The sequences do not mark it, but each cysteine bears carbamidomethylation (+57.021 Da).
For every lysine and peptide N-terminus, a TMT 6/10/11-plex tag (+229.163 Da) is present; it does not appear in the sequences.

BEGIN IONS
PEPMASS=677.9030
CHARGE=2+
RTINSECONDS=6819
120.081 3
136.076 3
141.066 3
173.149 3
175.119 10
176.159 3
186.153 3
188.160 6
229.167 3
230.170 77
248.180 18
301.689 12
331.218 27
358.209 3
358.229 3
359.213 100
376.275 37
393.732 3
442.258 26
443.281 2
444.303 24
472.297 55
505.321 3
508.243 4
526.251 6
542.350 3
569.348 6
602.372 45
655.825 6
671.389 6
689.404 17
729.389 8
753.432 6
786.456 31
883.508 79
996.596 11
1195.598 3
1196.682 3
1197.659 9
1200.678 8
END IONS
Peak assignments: 376.275: y1 +K; 505.321: y2 +E; 602.372: y3 +P; 689.404: y4 +S; 786.456: y5 +P; 393.732: y5^2+; 883.508: y6 +P; 442.258: y6^2+; 996.596: y7 +L; 359.213: b1 +E; 472.297: b2 +L; 569.348: b3 +P; 753.432: b5 +PS; 671.389: y4-H2O; 331.218: a1; 444.303: a2; 508.243: int(PPSPE); 230.170: tag ion
Ranking: {"ELPPSPEK": 0.99}
Error: +0.4 ppm
Cleavages seen: 7 of 7
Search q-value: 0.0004
Source protein: Microtubule-associated protein 4 (MAP4, P27816)
Position in protein: 692-699

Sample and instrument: In terms of species, the sample is from Homo sapiens. Conditions of this sample: material: lung tissue; clinical group: never-smoker lung adenocarcinoma without EGFR or ALK alteration; extract: tryptic peptides, high-pH reversed-phase fraction, global proteome; fraction: 8. Digest: trypsin. Run on Q Exactive, fragmented with HCD.